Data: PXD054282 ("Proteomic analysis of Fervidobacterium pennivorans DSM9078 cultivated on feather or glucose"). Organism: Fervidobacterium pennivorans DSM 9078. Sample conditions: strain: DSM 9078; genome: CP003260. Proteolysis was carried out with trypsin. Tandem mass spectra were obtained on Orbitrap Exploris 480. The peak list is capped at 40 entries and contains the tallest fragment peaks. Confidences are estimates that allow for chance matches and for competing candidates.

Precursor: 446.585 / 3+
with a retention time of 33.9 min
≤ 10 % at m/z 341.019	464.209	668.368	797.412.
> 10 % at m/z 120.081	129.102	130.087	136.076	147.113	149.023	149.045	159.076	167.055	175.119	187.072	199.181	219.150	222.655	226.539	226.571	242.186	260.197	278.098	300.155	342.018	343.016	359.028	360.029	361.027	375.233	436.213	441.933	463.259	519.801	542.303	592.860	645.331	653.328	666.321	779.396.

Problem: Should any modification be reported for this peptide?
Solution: Negative.

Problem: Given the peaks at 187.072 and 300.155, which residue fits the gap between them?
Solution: The observed gap, 113.083, agrees with the residue mass of leucine or isoleucine (L/I), 113.084.

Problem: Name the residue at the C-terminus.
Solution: The residue is lysine (K).

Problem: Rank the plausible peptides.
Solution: DALIKEHGVDLK
Estimated probability: 99%

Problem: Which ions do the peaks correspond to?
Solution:
* 129.102 = y1-18
* 147.113 = y1
* 260.197 = y2
* 159.076 = a2
* 187.072 = b2
* 130.087 = y1-17
* 463.259 = y8^2+
* 300.155 = b3
* 519.801 = y9^2+
* 242.186 = y2-18
* 668.368 = y6
* 797.412 = y7

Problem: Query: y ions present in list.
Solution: y1, y2, y6, y7, y8 and y9.

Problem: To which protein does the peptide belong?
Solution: Pyruvate, phosphate dikinase (Ferpe_0884, H9UBV4), residues 732 to 743.